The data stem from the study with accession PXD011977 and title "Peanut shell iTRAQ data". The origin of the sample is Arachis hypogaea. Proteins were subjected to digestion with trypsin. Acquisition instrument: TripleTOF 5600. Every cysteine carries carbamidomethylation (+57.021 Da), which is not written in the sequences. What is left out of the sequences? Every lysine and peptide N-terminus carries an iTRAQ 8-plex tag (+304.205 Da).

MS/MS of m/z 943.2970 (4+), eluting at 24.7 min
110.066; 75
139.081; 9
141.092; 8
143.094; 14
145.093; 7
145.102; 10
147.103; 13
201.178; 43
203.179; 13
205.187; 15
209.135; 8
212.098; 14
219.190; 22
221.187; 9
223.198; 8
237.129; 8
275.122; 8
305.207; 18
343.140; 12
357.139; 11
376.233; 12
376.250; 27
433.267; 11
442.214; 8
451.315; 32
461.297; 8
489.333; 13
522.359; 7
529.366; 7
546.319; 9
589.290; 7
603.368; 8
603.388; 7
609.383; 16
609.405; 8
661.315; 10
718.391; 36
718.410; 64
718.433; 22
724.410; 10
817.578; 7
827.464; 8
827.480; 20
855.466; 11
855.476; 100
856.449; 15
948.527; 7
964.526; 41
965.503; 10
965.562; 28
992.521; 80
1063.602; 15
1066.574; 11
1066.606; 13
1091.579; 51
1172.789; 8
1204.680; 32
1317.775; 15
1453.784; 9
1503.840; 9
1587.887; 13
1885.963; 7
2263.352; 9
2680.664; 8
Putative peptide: ALNDHHVLLEGTLLKPNMVTPGSDSAK, almost certain, 99%
Modified residues: only the fixed ones
Formula: C145[13C]21H277N44[15N]3O49S
Theoretical neutral mass: 3769.0965 Da
Bonds covered: 17 of 26
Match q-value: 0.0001
What each peak is: b6 = 992.52; b4 = 718.41; b7 = 1091.58; a6 = 964.53; y1 = 451.32; b8 = 1204.68; b1 = 376.25; y3 = 609.38; b9 = 1317.78; a7 = 1063.60; b2 = 489.33; y8 = 1066.57; internal PGSD = 357.14; b5 = 855.47; y7 = 965.50; y4 = 724.41; b11 = 1503.84; b15 = 2263.35; a5 = 827.46; b3 = 603.37; internal PNMV = 442.21; y2 = 522.36